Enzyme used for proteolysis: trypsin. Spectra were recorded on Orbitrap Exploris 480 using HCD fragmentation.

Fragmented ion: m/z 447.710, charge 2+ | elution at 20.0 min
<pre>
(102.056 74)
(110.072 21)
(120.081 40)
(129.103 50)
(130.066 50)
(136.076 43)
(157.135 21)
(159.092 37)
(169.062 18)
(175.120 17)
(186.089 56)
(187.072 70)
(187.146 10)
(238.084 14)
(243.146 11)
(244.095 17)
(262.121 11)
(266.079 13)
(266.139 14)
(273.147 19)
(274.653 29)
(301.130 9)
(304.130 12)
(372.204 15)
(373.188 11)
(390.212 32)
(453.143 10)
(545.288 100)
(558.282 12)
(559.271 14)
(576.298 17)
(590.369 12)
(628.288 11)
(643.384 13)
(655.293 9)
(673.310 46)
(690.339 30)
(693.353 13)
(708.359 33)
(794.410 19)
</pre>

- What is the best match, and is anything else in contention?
    KNFWNEG | 0.95

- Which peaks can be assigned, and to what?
  imm E	102.056
imm F	120.081
imm W	159.092
y2-18	187.072
b2	243.146
b3-18	372.204
b3-17	373.188
b3	390.212
b4-18	558.282
b4-17	559.271
b4	576.298
b5-17	673.310
b5	690.339

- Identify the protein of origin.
  Phosphoprotein phosphatase (DEACI_0541, A0A8S0XV07), residues 690 to 696.

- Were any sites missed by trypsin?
  Missed sites: 1, after K1.

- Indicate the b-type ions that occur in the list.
  b2, b3, b4 and b5.

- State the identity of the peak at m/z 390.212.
  m/z 390.212, ion b3, the first 3 residues (KNF), charge 1+.